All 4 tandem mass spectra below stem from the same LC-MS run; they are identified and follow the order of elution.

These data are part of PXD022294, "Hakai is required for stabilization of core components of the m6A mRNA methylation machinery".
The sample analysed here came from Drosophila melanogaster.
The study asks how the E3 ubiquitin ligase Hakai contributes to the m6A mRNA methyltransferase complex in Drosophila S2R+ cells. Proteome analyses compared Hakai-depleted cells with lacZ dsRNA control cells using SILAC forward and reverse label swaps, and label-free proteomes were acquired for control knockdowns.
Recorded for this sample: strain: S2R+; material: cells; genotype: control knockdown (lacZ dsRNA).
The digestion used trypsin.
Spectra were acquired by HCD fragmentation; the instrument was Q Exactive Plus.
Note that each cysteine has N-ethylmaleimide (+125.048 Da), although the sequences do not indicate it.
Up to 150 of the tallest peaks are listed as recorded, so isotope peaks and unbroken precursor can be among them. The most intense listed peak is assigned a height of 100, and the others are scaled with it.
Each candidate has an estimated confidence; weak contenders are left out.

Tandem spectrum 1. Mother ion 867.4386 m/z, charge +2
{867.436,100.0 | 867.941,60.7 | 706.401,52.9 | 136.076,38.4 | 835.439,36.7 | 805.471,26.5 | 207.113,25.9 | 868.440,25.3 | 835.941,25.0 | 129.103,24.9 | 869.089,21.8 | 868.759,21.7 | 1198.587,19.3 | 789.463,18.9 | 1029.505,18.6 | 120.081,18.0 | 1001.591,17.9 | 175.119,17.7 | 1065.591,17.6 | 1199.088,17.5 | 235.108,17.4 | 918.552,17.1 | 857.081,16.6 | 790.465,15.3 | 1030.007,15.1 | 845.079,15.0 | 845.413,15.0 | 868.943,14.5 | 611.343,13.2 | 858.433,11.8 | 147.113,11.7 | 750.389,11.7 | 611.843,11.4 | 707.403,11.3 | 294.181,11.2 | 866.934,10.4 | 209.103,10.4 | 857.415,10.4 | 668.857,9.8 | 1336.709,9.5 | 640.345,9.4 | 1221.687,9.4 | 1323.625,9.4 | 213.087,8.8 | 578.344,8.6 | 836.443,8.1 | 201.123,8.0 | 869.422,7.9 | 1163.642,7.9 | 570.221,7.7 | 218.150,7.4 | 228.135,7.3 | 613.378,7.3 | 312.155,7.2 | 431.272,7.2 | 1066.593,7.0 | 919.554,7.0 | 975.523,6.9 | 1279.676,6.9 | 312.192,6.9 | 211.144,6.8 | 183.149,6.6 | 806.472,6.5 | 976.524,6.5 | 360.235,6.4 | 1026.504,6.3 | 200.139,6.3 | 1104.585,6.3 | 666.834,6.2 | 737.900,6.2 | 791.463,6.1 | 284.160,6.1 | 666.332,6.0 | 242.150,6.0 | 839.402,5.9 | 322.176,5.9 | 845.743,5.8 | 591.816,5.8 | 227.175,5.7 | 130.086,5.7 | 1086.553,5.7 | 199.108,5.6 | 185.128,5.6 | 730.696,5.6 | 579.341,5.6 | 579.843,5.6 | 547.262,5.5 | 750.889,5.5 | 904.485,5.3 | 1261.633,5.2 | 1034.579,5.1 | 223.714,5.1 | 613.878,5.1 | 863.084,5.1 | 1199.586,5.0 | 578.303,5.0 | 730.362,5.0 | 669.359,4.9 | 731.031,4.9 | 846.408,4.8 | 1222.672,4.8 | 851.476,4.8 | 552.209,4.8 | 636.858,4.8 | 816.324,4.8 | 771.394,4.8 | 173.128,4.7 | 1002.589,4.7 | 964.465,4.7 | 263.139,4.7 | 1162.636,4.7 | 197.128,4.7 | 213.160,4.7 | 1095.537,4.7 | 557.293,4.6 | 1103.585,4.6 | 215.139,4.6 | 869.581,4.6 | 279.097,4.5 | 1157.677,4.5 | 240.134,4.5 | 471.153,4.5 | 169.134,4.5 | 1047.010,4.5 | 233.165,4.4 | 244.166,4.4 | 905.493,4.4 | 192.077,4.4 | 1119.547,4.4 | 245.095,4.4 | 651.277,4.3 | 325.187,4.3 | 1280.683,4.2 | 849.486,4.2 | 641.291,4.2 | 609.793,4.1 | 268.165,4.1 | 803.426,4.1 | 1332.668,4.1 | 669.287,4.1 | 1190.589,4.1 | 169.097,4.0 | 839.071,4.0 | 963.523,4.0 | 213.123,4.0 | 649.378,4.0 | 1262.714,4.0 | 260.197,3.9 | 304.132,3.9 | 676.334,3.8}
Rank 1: SFYDGVM[Oxidation]LVGAFAGRK - confident, 99%
PTMs: oxidation on M7
Elemental formula: C79H120N20O22S
Bond coverage: 13 of 15
Residues whose order the peaks leave open: S1-F2, G14-R15
Assignments: 867.436 -> parent++ | 867.941 -> parent++ M+1 | 706.401 -> y7+ | 136.076 -> immonium Y | 835.439 -> parent-CH4SO++ | 805.471 -> y8+ | 207.113 -> a2+ | 868.440 -> parent++ M+2 | 835.941 -> parent-CH4SO++ M+1 | 129.103 -> y1-H2O+ | 120.081 -> immonium F | 1001.591 -> y10-CH4SO+ | 1065.591 -> y10+ | 235.108 -> b2+ | 918.552 -> y9+ | 868.943 -> parent++ M+3 | 611.343 -> y12++ | 858.433 -> parent-H2O++ | 147.113 -> y1+ | 750.389 -> y14++ | 611.843 -> y12++ M+1 | 707.403 -> y7+ M+1 | 668.857 -> y13++ | 1336.709 -> y13+ | 1221.687 -> y12+ | 578.344 -> y5+ | 836.443 -> parent-CH4SO++ M+2 | 570.221 -> b5+ | 228.135 -> int. VGA | 431.272 -> y4+ | 1066.593 -> y10+ M+1 | 919.554 -> y9+ M+1 | 806.472 -> y8+ M+1 | 360.235 -> y3+ | 130.086 -> y1-NH3+ | 579.341 -> y12-CH4SO++ | 579.843 -> y12-CH4SO++ M+1 | 750.889 -> y14++ M+1 | 669.359 -> y13++ M+1 | 552.209 -> b5-H2O+ | 636.858 -> y13-CH4SO++ | 816.324 -> b7+ | 1002.589 -> y10-CH4SO+ M+1 | 1157.677 -> y12-CH4SO+ | 651.277 -> b6-H2O+ | 641.291 -> a6+ | 669.287 -> b6+ | 649.378 -> y6+ | 304.132 -> int. GVM[Oxidation]

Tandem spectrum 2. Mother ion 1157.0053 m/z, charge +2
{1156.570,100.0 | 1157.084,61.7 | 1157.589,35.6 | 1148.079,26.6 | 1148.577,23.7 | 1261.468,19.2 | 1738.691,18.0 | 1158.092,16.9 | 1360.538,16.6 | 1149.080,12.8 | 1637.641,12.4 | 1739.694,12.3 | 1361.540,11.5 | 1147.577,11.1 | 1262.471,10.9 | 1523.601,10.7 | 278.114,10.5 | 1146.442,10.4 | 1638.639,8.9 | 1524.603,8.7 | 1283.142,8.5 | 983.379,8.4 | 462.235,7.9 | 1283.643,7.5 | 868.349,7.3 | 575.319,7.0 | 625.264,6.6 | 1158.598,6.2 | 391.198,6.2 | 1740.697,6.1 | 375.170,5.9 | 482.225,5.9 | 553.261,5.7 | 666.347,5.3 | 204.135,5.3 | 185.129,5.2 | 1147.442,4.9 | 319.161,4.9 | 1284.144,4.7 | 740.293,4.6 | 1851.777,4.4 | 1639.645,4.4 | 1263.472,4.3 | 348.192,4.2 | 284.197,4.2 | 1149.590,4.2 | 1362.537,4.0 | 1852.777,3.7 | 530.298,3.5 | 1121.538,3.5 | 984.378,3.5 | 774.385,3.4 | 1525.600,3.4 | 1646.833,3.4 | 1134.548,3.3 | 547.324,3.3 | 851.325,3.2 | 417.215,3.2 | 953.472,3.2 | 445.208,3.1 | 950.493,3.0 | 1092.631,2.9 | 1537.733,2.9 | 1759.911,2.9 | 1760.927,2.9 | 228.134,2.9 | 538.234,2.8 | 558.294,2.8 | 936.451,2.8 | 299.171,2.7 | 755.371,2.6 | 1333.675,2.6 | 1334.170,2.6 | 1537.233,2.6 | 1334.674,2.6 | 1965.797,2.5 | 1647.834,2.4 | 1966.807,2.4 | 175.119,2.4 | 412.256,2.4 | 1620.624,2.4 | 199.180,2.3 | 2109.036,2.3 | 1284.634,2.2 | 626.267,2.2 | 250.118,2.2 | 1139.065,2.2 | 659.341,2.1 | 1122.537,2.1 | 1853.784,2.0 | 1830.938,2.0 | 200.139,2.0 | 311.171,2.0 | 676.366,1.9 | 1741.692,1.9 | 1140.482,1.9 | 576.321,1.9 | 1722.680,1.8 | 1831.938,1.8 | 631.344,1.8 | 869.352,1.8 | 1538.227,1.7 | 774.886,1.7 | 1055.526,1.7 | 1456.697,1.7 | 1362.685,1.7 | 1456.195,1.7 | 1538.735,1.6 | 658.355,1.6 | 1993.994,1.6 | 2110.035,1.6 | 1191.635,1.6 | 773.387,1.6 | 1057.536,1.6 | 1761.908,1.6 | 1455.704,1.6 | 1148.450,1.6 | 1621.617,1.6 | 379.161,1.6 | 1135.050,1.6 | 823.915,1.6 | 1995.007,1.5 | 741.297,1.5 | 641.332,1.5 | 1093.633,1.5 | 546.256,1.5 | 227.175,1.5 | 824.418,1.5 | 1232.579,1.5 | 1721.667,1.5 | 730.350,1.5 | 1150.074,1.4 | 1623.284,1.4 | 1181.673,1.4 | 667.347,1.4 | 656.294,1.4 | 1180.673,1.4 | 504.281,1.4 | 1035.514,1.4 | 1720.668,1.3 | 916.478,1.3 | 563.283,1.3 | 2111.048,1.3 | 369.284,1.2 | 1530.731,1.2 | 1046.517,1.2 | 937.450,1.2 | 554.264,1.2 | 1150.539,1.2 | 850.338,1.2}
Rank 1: ALYNLTNYVDYDQDSYCK - confident, 99%
PTMs: only the fixed ones
Elemental formula: C103H145N23O36S
Bond coverage: 15 of 17
Residues whose order the peaks leave open: A1-L2, C17-K18
Assignments: 1261.468 -> y9+ | 1738.691 -> y13+ | 1360.538 -> y10+ | 1637.641 -> y12+ | 1739.694 -> y13+ M+1 | 1361.540 -> y10+ M+1 | 1262.471 -> y9+ M+1 | 1523.601 -> y11+ | 278.114 -> int. YN | 1146.442 -> y8+ | 1638.639 -> y12+ M+1 | 1524.603 -> y11+ M+1 | 983.379 -> y7+ | 462.235 -> b4+ | 868.349 -> y6+ | 575.319 -> b5+ | 625.264 -> y4+ | 391.198 -> int. LYN | 1740.697 -> y13+ M+2 | 375.170 -> y2+ | 185.129 -> b2+ | 1147.442 -> y8+ M+1 | 740.293 -> y5+ | 1851.777 -> y14+ | 1639.645 -> y12+ M+2 | 1263.472 -> y9+ M+2 | 348.192 -> b3+ | 1362.537 -> y10+ M+2 | 1852.777 -> y14+ M+1 | 984.378 -> y7+ M+1 | 1525.600 -> y11+ M+2 | 547.324 -> a5+ | 851.325 -> y6-NH3+ | 953.472 -> b8+ | 445.208 -> b4-NH3+ | 228.134 -> int. NL | 538.234 -> y3+ | 558.294 -> b5-NH3+ | 936.451 -> b8-NH3+ | 1620.624 -> y12-NH3+ | 626.267 -> y4+ M+1 | 250.118 -> int. YN-CO | 659.341 -> b6-NH3+ | 1853.784 -> y14+ M+2 | 200.139 -> int. NL-CO | 676.366 -> b6+ | 1741.692 -> y13+ M+3 | 576.321 -> b5+ M+1 | 1722.680 -> y13-H2O+ M+2 | 869.352 -> y6+ M+1 | 658.355 -> b6-H2O+ | 773.387 -> b7-NH3+ | 1148.450 -> y8+ M+2 | 1621.617 -> y12-NH3+ M+1 | 379.161 -> int. TNY | 741.297 -> y5+ M+1 | 1721.667 -> y13-H2O+ M+1 | 504.281 -> int. LYNL | 1035.514 -> b9-NH3+ | 1720.668 -> y13-H2O+ | 937.450 -> b8-NH3+ M+1 | 1150.539 -> b10-NH3+ | 850.338 -> y6-H2O+
Probable second peptide in the scan: QAFEQFRVDQLGGAVLAYDGK (2+, m/z 1156.58): 204.135 -> y2+ | 319.161 -> y3+ | 482.225 -> y4+ | 553.261 -> y5+ | 666.347 -> y6+ | 950.493 -> y10+ | 1121.538 -> b9+ | 1191.635 -> y12+ | 1362.685 -> b11+ | 1646.833 -> b15+ | 1759.911 -> b16+ | 2109.036 -> b19+

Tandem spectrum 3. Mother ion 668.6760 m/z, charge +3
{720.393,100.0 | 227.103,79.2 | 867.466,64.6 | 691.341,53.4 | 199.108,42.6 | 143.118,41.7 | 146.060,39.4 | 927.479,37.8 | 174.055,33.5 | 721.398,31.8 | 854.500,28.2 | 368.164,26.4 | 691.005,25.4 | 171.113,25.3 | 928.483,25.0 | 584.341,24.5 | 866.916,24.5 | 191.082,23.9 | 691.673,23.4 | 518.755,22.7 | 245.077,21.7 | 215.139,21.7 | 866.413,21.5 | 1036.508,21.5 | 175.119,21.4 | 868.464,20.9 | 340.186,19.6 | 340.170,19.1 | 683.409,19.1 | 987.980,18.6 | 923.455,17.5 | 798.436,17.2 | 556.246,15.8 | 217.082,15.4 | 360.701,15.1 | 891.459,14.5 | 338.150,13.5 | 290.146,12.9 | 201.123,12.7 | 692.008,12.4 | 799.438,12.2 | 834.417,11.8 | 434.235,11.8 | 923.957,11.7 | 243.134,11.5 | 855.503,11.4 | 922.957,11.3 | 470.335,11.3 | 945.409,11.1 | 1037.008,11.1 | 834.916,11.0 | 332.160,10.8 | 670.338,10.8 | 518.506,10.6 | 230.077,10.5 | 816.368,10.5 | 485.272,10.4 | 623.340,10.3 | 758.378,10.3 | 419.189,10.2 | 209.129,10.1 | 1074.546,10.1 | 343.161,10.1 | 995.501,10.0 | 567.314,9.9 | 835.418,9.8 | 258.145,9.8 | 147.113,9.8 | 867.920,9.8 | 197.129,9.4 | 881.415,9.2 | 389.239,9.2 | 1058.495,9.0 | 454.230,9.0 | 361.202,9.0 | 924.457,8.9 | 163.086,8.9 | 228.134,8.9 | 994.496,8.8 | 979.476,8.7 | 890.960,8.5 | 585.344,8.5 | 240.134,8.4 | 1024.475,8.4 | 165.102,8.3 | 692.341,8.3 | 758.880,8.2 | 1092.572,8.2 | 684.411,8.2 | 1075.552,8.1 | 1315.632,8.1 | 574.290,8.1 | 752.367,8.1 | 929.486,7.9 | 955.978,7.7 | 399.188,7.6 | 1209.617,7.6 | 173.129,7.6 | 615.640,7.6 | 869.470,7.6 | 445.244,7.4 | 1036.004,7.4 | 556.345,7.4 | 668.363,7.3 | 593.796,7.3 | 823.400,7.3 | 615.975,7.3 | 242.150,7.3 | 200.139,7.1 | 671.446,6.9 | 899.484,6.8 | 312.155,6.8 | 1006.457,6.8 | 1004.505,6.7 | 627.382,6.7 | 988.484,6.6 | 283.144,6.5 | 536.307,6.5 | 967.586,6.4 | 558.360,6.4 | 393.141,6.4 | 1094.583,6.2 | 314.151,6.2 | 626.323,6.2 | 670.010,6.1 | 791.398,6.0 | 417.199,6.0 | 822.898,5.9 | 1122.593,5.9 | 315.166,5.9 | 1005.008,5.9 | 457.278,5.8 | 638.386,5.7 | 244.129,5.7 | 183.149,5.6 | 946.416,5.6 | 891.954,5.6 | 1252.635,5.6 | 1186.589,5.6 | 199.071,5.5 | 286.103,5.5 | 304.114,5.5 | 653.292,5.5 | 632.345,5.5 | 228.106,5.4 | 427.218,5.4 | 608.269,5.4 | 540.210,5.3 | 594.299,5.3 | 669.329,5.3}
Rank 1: GLASGVFYDNIFPSFLEK - confident, 99%
PTMs: none
Elemental formula: C96H138N20O27
Bond coverage: 13 of 17
Residues whose order the peaks leave open: G1-L2, S4-V6, L16-E17
Assignments: 720.393 -> y6+ | 867.466 -> y7+ | 143.118 -> a2+ | 721.398 -> y6+ M+1 | 171.113 -> b2+ | 868.464 -> y7+ M+1 | 360.701 -> y6++ | 434.235 -> y7++ | 332.160 -> int. FPS | 485.272 -> b6+ | 623.340 -> y5+ | 343.161 -> int. DNI | 258.145 -> y2-H2O+ | 147.113 -> y1+ | 389.239 -> y3+ | 361.202 -> y6++ M+1 | 1024.475 -> b10+ | 574.290 -> int. PSFLE | 1209.617 -> y10+ | 869.470 -> y7+ M+2 | 445.244 -> int. IFPS | 242.150 -> b3+ | 1006.457 -> b10-H2O+ | 536.307 -> y4+ | 393.141 -> int. YDN | 1094.583 -> y9+ | 314.151 -> int. FPS-H2O | 315.166 -> int. ASGV | 457.278 -> a6+ | 244.129 -> int. SGV | 632.345 -> b7+ | 540.210 -> int. FYDN

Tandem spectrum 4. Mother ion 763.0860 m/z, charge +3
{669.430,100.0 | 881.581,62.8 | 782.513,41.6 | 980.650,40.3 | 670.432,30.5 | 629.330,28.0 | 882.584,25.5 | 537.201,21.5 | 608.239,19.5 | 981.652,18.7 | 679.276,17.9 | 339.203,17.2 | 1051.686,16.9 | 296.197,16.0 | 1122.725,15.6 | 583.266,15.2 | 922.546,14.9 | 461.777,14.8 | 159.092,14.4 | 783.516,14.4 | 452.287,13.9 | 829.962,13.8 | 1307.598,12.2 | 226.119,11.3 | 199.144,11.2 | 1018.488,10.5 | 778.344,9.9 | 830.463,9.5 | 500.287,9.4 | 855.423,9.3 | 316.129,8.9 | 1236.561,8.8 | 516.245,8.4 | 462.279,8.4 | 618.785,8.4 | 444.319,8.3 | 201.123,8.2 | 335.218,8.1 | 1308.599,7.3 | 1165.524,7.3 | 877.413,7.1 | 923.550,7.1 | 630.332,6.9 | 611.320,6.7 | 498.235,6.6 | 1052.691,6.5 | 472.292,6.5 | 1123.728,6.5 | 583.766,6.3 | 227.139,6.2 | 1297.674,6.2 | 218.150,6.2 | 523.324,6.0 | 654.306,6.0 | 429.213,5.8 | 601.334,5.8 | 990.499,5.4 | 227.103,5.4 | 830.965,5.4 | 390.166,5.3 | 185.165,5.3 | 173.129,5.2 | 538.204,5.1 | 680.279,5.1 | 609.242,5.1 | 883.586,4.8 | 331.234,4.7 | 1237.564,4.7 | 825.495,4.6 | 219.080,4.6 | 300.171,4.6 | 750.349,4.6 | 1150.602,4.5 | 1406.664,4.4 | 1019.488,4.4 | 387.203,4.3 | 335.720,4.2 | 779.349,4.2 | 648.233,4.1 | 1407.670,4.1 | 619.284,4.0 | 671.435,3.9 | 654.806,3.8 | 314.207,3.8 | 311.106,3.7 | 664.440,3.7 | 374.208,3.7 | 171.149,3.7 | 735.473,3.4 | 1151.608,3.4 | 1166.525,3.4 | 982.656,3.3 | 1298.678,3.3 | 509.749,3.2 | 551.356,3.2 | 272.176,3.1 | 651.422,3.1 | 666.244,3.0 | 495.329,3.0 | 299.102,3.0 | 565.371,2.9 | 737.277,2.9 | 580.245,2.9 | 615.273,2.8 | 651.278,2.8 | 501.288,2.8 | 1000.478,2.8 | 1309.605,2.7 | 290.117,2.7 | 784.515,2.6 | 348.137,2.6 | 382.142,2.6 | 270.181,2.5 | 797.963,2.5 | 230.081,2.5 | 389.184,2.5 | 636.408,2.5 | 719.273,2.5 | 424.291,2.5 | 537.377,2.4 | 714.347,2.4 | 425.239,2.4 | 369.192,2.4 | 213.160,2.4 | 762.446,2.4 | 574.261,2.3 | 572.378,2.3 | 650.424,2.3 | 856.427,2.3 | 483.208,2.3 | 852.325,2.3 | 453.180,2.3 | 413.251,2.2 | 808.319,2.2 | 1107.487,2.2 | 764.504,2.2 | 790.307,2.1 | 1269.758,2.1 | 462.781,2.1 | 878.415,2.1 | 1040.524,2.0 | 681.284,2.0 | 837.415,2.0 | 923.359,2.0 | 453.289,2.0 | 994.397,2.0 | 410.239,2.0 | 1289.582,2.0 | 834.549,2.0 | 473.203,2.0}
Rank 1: LSLWEPEYM[Oxidation]AAVVLPQLLAK - confident, 99%
PTMs: oxidation on M9
Elemental formula: C108H171N23O29S
Bond coverage: 16 of 19
Residues whose order the peaks leave open: L1-S2, P6-E7, A19-K20
Assignments: 669.430 -> y6+ | 881.581 -> y8+ | 782.513 -> y7+ | 980.650 -> y9+ | 670.432 -> y6+ M+1 | 629.330 -> b5+ | 882.584 -> y8+ M+1 | 537.201 -> int. PEYM[Oxidation] | 608.239 -> int. PEYM[Oxidation]A | 981.652 -> y9+ M+1 | 679.276 -> int. PEYM[Oxidation]AA | 339.203 -> int. LPQ | 1051.686 -> y10+ | 296.197 -> b3-H2O+ | 1122.725 -> y11+ | 159.092 -> immonium W | 783.516 -> y7+ M+1 | 452.287 -> int. LPQL | 829.962 -> y15++ | 1307.598 -> b11+ | 226.119 -> int. PQ | 199.144 -> int. VV | 1018.488 -> b8+ | 830.463 -> y15++ M+1 | 500.287 -> b4+ | 855.423 -> b7+ | 316.129 -> int. WE | 1236.561 -> b10+ | 516.245 -> int. SLWE | 444.319 -> y4+ | 201.123 -> b2+ | 335.218 -> y6++ | 1308.599 -> b11+ M+1 | 1165.524 -> b9+ | 630.332 -> b5+ M+1 | 611.320 -> b5-H2O+ | 1052.691 -> y10+ M+1 | 472.292 -> a4+ | 1123.728 -> y11+ M+1 | 218.150 -> y2+ | 523.324 -> int. PQLLA | 429.213 -> int. LWE | 601.334 -> a5+ | 990.499 -> a8+ | 227.103 -> int. EP | 830.965 -> y15++ M+2 | 390.166 -> int. PEY | 185.165 -> int. VL-CO | 173.129 -> a2+ | 538.204 -> int. PEYM[Oxidation] M+1 | 680.279 -> int. PEYM[Oxidation]AA M+1 | 609.242 -> int. PEYM[Oxidation]A M+1 | 883.586 -> y8+ M+2 | 331.234 -> y3+ | 1237.564 -> b10+ M+1 | 219.080 -> int. M[Oxidation]A | 300.171 -> int. LW | 1406.664 -> b12+ | 1019.488 -> b8+ M+1 | 387.203 -> int. SLW | 335.720 -> y6++ M+1 | 1407.670 -> b12+ M+1 | 671.435 -> y6+ M+2 | 314.207 -> b3+ | 311.106 -> int. YM[Oxidation] | 171.149 -> int. VV-CO | 1166.525 -> b9+ M+1 | 982.656 -> y9+ M+2 | 272.176 -> int. LW-CO | 501.288 -> b4+ M+1 | 1000.478 -> b8-H2O+ | 1309.605 -> b11+ M+2 | 290.117 -> int. M[Oxidation]AA | 784.515 -> y7+ M+2 | 382.142 -> int. YM[Oxidation]A | 270.181 -> int. AVV | 797.963 -> y15-CH4SO++ | 389.184 -> int. M[Oxidation]AAV | 369.192 -> int. SLW-H2O | 213.160 -> int. VL | 572.378 -> y5+ | 856.427 -> b7+ M+1 | 453.180 -> int. YM[Oxidation]AA | 1269.758 -> y12+ | 681.284 -> int. PEYM[Oxidation]AA M+2 | 837.415 -> b7-H2O+ | 453.289 -> int. LPQL M+1 | 1289.582 -> b11-H2O+